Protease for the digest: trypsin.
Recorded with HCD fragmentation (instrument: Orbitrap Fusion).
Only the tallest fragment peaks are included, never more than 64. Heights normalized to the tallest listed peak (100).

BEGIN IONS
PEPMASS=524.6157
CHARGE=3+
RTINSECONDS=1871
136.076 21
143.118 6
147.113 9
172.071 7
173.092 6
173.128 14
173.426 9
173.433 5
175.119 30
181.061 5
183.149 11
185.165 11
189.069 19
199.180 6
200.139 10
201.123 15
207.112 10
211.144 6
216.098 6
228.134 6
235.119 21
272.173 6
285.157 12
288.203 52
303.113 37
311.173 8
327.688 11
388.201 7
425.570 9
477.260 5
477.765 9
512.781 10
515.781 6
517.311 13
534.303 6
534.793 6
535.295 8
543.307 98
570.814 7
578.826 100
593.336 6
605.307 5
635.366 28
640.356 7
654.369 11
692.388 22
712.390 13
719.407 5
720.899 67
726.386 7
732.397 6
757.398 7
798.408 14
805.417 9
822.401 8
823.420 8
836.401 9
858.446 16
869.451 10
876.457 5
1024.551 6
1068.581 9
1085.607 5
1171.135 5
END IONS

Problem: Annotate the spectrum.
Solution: 175.119 (y(1)); 288.203 (y(2)); 1085.607 (y(10)); 543.307 (y(10)(2+)); 578.826 (y(11)(2+)); 635.366 (y(12)(2+)); 692.388 (y(13)(2+)); 720.899 (y(14)(2+)); 189.069 (b(2)); 303.113 (b(3)); 757.398 (y(7)-17); 858.446 (y(8)-17); 1068.581 (y(10)-17); 534.303 (y(10)-18(2+)); 534.793 (y(10)-17(2+)); 712.390 (y(14)-17(2+)); 172.071 (int(GN)); 183.149 (int(PL-28)); 200.139 (int(NI-28)); 211.144 (int(PL)); 228.134 (int(NI)); 285.157 (int(GNI)); 535.295 (y(10)-17(2+)+i)

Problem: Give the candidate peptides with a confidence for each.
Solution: MGNIAPLTGSRGEIR
Estimated probability: 99%

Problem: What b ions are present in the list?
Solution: b2 and b3.

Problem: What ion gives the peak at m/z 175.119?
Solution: m/z 175.119 is labelled y(1), which refers to the last residue (R), charge 1+.

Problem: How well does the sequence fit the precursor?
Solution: Computed m/z 524.6156, giving +0.2 ppm error.